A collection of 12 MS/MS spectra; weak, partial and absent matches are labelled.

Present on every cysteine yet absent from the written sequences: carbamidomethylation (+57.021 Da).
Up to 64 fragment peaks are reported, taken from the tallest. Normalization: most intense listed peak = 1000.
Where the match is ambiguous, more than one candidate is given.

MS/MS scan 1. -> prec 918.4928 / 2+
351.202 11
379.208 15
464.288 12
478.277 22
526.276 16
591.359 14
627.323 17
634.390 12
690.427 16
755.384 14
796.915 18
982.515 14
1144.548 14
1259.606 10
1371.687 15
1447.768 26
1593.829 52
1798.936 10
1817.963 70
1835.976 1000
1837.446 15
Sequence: LQFHTGAVQGYGLLFGK (confidence 90%)
From protein: Tensin-3 (Tns3, Q5SSZ5) | Stretches of unproven order: L1-F3, G6-A7, V8-Q9, G10-Y11, F15-K17
Peak identities: y3 (351.202); y4 (464.288); y6 (634.390); y14 (1447.768); b4 (526.276); b5 (627.323); b7 (755.384); b9 (982.515); b12 (1259.606); precursor (1835.976)

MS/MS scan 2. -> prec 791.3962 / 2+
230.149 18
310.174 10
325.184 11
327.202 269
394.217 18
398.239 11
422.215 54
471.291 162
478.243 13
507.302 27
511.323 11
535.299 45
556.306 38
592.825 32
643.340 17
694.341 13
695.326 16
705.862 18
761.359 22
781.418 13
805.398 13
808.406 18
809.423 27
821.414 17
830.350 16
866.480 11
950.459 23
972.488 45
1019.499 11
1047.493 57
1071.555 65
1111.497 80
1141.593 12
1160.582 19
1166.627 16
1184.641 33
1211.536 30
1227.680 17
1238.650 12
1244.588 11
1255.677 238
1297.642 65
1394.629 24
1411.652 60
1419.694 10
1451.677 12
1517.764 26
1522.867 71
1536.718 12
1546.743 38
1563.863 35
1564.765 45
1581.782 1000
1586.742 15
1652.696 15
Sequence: GNIHICLMGDPGVAK (confidence 99%)
From protein: DNA replication licensing factor MCM7 (Mcm7, Q61881) | Stretches of unproven order: G1-N2, G9-D10, P11-K15
Peak identities: y5 (471.291); y7 (643.340); y10 (1047.493); y11 (1160.582); y12 (1297.642); y13++ (705.862); b4 (422.215); b5 (535.299); b6 (695.326); b7 (808.406); b10 (1111.497); a4 (394.217); a5 (507.302); precursor (1581.782)

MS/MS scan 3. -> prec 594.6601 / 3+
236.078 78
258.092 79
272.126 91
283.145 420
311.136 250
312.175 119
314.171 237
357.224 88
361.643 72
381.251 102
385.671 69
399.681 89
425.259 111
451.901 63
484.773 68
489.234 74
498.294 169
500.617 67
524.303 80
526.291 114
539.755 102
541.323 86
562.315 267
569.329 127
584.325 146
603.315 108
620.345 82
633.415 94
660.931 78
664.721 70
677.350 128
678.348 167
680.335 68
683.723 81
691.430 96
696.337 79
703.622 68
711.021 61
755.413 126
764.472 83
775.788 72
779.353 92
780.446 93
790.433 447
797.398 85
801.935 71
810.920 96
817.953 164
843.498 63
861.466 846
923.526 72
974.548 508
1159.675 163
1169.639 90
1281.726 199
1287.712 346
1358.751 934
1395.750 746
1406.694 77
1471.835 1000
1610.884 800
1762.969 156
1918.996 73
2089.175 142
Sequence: FYLAELALALDHLHR (confidence 99%)
From protein: Ribosomal protein S6 kinase alpha-6 (Rps6ka6, Q7TPS0) | Stretches of unproven order: E5-A7, H14-R15
Peak identities: y2 (312.175); y3 (425.259); y4 (562.315); y5 (677.350); y6 (790.433); y7 (861.466); y8 (974.548); y11 (1287.712); y12 (1358.751); y13 (1471.835); y14++ (817.953); b2 (311.136); a2 (283.145); internal LAE (314.171)

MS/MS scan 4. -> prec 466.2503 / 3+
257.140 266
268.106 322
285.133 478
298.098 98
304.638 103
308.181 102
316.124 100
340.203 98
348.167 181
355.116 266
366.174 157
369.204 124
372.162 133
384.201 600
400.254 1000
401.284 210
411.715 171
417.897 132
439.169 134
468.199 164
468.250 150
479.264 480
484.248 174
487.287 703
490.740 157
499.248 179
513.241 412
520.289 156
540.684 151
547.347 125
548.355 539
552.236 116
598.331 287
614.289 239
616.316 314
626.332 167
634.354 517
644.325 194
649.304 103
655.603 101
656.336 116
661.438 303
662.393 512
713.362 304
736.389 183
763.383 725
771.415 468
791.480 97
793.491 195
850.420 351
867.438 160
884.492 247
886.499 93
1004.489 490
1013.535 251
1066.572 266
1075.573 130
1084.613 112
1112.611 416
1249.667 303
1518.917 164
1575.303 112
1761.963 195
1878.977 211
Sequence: FHVELHFSPGVK (confidence 99%)
From protein: Inositol hexakisphosphate and diphosphoinositol-pentakisphosphate kinase 1 (Ppip5k1, A2ARP1) | Stretches of unproven order: P9-K12
Peak identities: y4 (400.254); y5 (487.287); y6 (634.354); y7 (771.415); y8 (884.492); y9 (1013.535); y10 (1112.611); y11 (1249.667); b2 (285.133); b3 (384.201); b4 (513.241); b5 (626.332); b6 (763.383); b8++ (499.248); a2 (257.140); a5 (598.331); internal HVE-H2O (348.167); internal HVE (366.174)

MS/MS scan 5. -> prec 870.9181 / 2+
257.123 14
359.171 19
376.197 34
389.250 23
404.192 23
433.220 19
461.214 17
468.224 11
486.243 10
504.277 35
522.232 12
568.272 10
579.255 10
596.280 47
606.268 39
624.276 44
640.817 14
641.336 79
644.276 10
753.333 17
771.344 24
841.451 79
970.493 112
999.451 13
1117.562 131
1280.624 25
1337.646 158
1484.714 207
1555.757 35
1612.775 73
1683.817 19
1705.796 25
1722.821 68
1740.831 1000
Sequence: GAGAFGYFEVTHDITR (confidence 99%)
Stretches of unproven order: I14-R16
Peak identities: y3 (389.250); y4 (504.277); y5 (641.336); y7 (841.451); y8 (970.493); y9 (1117.562); y10 (1280.624); y10++ (640.817); y11 (1337.646); y12 (1484.714); y13 (1555.757); y14 (1612.775); y15 (1683.817); b4 (257.123); b5 (404.192); b6 (461.214); b7 (624.276); b8 (771.344); b10 (999.451); b7-H2O (606.268); b8-H2O (753.333); a5 (376.197); a6 (433.220); a7 (596.280); precursor (1740.831)

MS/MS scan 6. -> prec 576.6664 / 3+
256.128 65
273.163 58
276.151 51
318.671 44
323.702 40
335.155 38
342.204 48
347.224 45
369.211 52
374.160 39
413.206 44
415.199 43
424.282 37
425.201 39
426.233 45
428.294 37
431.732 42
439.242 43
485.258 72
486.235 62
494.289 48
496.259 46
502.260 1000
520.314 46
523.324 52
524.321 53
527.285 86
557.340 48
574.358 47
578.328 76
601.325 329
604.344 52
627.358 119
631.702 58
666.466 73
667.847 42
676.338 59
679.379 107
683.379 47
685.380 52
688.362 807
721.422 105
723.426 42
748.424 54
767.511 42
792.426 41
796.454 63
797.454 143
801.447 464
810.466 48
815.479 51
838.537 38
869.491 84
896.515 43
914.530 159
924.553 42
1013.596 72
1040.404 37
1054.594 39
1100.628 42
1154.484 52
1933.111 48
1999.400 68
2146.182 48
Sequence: GLLSAVSSVLLSVPTER (confidence 99%)
From protein: Telomere length regulation protein TEL2 homolog (Telo2, Q9DC40) | Stretches of unproven order: G1-S4, A5-S7, P14-R17
Peak identities: y4 (502.260); y5 (601.325); y6 (688.362); y7 (801.447); y8 (914.530); y9 (1013.596); y10 (1100.628); y13++ (679.379); y8-H2O (896.515); b6-H2O (523.324); b9-H2O (796.454)

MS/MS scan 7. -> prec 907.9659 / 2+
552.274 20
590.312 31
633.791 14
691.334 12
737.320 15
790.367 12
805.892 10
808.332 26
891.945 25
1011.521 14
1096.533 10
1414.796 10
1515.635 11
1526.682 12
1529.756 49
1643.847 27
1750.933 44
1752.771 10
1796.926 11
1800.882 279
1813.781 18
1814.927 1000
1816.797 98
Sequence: TAIHEVM[+15.9949]EQQTISIAK (confidence 60%) or another sequence or form (confidence 40%)
Peak identities: y13 (1529.756); b5 (552.274); b11-H2O++ (633.791); precursor (1814.927)

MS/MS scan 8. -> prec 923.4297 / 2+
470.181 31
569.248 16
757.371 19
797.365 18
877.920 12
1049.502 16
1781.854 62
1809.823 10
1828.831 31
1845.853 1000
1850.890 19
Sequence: M[+15.9949]ANHVLDNSGEWSLTR (confidence 90%)
From protein: Dephospho-CoA kinase domain-containing protein (Dcakd, Q8BHC4) | Stretches of unproven order: M1-N3, L6-D7, N8-R16
Peak identities: y9 (1049.502); y13++ (757.371); b4 (470.181); b5 (569.248); b7 (797.365); precursor (1845.853)

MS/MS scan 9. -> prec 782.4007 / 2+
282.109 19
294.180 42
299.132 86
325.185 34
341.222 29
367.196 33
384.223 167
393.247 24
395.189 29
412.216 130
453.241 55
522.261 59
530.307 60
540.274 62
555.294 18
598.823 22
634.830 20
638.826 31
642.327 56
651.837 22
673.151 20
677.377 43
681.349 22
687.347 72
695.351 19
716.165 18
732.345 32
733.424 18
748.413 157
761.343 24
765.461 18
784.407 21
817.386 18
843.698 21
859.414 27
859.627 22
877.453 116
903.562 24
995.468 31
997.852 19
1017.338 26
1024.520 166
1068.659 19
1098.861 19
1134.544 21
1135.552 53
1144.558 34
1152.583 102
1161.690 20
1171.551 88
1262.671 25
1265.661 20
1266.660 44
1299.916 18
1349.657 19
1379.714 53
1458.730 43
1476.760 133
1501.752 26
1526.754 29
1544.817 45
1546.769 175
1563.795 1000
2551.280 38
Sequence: SPNIQFEAFHVFK (confidence 99%)
From protein: Calcium-binding protein 39-like (Cab39l, Q9DB16) | Stretches of unproven order: F12-K13
Peak identities: y2 (294.180); y3 (393.247); y4 (530.307); y5 (677.377); y6 (748.413); y7 (877.453); y8 (1024.520); y9 (1152.583); y10 (1265.661); y11 (1379.714); y12 (1476.760); b3 (299.132); b4 (412.216); b5 (540.274); b6 (687.347); b10 (1171.551); y9-NH3 (1135.552); y11-H2O++ (681.349); y12-H2O (1458.730); b3-NH3 (282.109); b4-NH3 (395.189); b5-H2O (522.261); a4 (384.223); precursor (1563.795); internal PNI (325.185); internal PNIQ (453.241)

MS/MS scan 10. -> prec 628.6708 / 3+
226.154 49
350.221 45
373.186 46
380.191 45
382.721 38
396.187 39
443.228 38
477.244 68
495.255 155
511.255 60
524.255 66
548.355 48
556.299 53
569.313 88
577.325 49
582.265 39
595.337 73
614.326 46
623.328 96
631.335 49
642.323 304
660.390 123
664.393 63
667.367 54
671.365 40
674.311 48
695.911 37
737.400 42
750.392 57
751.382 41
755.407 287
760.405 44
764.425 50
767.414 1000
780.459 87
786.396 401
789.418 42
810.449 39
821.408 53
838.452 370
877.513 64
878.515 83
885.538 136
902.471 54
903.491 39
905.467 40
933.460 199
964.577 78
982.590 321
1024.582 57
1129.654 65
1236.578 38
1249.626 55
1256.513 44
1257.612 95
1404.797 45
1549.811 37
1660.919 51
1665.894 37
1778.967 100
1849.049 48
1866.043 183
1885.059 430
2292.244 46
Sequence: IHVCLYFIAPTGHSLR (confidence 90%)
From protein: Septin-10 (Septin10, Q8C650) | Stretches of unproven order: I1-V3, C4-L5, P10-T11, G12-R16
Peak identities: y5 (569.313); y7 (767.414); y8 (838.452); y11++ (631.335); b3 (350.221); b5 (623.328); b6 (786.396); b7 (933.460); y7-NH3 (750.392); a5 (595.337); a7 (905.467); internal VCL (373.186); internal YFIA (495.255)

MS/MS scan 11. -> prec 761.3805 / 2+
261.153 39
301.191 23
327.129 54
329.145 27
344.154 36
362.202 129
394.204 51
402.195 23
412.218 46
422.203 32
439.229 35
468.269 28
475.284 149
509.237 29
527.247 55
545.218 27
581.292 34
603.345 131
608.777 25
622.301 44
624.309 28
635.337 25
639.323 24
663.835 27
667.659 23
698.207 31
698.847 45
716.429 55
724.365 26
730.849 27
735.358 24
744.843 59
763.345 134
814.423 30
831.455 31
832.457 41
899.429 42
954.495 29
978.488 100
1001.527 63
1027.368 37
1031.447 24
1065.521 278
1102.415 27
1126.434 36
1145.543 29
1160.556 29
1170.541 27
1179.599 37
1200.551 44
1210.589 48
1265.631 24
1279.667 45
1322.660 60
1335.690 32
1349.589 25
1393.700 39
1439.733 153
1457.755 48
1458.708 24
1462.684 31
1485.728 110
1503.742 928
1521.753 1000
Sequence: QAGSISM[+15.9949]DLQLTNK (confidence 99%)
From protein: AP-1 complex subunit beta-1 (Ap1b1, O35643) | Stretches of unproven order: N13-K14
Peak identities: y2 (261.153); y3 (362.202); y4 (475.284); y5 (603.345); y6 (716.429); y7 (831.455); y8 (978.488); y9 (1065.521); y11 (1265.631); y12 (1322.660); y13 (1393.700); b4 (344.154); b11 (1160.556); y7-NH3 (814.423); y9-CH4SO (1001.527); y10-NH3++ (581.292); y11-H2O++ (624.309); b4-NH3 (327.129); b5-H2O (439.229); b6-NH3 (527.247); precursor (1521.753)

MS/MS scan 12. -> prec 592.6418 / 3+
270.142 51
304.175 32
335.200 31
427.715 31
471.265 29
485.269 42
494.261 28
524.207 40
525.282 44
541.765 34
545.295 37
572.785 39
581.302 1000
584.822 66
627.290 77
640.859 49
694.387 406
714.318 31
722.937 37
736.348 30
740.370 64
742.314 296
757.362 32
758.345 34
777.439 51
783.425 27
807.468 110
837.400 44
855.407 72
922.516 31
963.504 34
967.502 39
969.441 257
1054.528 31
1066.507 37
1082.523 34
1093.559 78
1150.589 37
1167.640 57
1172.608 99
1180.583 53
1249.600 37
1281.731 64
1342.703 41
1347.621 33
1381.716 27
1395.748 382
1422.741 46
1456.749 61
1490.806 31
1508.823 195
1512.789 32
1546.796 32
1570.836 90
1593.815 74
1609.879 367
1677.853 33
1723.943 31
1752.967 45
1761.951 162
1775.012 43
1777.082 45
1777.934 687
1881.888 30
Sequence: DPHSSAFLNLIGYVSR (confidence 90%)
From protein: Biliverdin reductase A (Blvra, Q9CY64) | Stretches of unproven order: D1-S5, A6-F7, L8-N9, G12-R16
Peak identities: y5 (581.302); y6 (694.387); y7 (807.468); b5 (524.207); b7 (742.314); b9 (969.441); b10 (1082.523); b10++ (541.765); y14-NH3 (1546.796); a7 (714.318); a10 (1054.528); internal PHSSAF (627.290)

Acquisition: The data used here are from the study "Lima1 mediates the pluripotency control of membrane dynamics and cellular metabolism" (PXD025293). Sample origin: Mus musculus. The protease used was trypsin. The mass spectrometer was timsTOF Pro. The peak lists were processed by MaxQuant, which moves fragments of known charge to their 1+ m/z.